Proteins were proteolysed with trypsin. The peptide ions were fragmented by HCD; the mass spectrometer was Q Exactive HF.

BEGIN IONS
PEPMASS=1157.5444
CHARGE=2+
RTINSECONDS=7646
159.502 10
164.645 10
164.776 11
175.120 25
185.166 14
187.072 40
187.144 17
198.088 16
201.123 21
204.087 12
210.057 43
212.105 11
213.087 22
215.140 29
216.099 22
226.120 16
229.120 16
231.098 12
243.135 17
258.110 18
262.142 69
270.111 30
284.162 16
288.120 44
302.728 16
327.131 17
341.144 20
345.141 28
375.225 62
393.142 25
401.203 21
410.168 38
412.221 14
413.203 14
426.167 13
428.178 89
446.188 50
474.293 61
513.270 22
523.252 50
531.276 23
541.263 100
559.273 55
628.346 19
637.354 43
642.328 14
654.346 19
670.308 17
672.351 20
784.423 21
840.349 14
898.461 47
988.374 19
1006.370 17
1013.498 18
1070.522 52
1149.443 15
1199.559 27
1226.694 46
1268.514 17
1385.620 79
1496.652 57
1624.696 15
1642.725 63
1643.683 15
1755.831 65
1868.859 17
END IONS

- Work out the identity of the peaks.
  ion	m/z
y2	262.142
y3	375.225
y4	474.293
y5	637.354
y6	784.423
y7	898.461
y8	1013.498
y9	1070.522
y10	1199.559
y12	1385.620
y14	1642.725
y15	1755.831
y16	1868.859
b3	216.099
b4	345.141
b5	446.188
b6	559.273
b7	672.351
y13-NH3	1496.652
y14-H2O	1624.696
b3-H2O	198.088
b4-H2O	327.131
b5-H2O	428.178
b6-H2O	541.263
b7-H2O	654.346
a6	531.276
internal GE	187.072
internal TI-CO	187.144
internal ID-CO	201.123
internal ET-H2O	213.087
internal TI	215.140
internal ID	229.120
internal ET	231.098
internal IE	243.135
internal EQ	258.110
internal GET-H2O	270.111
internal GET	288.120
internal GETI	401.203

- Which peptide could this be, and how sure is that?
  SAGETIIEQGEEGDNFYVIDK
Match confidence: confident, 99%
Close rivals: none

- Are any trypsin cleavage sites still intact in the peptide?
  Count: 0.

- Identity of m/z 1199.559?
  At m/z 1199.559: y10, corresponding to the last 10 residues (EGDNFYVIDK), charge 1+.

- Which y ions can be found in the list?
  y2, y3, y4, y5, y6, y7, y8, y9, y10, y12, y14, y15 and y16.

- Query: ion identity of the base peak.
  m/z 541.263 corresponds to b6-H2O, i.e. the first 6 residues (SAGETI), charge 1+ after loss of water.